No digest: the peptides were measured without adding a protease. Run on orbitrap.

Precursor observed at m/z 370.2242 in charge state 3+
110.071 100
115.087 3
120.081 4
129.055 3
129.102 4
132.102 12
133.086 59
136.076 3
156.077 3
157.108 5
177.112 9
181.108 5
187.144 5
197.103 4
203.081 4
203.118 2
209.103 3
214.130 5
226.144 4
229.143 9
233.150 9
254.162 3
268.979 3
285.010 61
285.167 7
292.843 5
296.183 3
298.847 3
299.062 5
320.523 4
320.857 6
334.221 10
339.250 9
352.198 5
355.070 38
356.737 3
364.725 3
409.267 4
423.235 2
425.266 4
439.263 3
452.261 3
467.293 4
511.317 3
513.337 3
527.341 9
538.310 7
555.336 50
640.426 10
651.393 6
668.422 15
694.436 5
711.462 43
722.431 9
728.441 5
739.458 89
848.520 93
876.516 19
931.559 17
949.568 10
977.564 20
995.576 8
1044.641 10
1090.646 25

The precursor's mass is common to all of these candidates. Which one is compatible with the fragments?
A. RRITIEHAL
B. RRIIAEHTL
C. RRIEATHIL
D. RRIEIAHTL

D, namely RRIEIAHTL.

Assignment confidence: 0.99
Marked peaks: 110.07 (imm(H)), 132.10 (y1), 157.11 (b2++), 233.15 (y2), 296.18 (b2-NH3), 352.20 (y3-H2O), 409.27 (b3-NH3), 423.24 (y4-H2O), 527.34 (a4), 538.31 (b4-NH3), 555.34 (b4), 640.43 (a5), 651.39 (b5-NH3), 668.42 (b5), 711.46 (a6), 722.43 (b6-NH3), 739.46 (b6), 848.52 (a7), 876.52 (b7), 949.57 (a8), 977.56 (b8)